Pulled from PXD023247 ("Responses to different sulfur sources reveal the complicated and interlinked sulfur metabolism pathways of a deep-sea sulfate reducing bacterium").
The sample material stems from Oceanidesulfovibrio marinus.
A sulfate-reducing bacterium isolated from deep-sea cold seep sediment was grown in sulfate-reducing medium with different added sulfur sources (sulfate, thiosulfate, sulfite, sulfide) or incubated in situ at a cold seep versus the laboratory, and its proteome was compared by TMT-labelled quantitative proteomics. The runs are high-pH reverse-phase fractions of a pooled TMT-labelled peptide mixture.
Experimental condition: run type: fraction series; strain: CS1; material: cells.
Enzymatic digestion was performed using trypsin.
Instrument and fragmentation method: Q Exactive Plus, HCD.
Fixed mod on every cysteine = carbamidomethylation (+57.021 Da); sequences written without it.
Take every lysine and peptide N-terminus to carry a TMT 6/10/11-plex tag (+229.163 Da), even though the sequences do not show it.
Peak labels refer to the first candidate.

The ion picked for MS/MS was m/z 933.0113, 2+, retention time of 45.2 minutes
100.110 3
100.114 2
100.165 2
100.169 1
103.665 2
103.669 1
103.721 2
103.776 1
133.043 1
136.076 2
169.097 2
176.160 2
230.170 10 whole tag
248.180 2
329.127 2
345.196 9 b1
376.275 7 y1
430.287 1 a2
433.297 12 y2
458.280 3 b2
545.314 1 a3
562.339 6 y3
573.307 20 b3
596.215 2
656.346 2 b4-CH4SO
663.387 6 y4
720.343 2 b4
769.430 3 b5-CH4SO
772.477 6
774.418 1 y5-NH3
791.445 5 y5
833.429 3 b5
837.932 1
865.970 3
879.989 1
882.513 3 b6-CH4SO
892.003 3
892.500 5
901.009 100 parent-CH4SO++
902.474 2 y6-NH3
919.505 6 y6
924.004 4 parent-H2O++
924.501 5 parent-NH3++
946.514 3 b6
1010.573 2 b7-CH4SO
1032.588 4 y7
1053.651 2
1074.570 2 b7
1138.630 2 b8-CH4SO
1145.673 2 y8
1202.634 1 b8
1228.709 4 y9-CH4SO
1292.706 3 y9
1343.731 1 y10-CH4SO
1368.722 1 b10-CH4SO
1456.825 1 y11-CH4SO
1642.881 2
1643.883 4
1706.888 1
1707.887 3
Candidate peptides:
  DLDM[Oxidation]LLQQTEGK (prob. 0.99)
Mods: oxidation on M4 | Calculated mass: 1864.0018 Da | Intensity explained: 80% | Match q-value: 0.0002 | Stretches of unproven order: none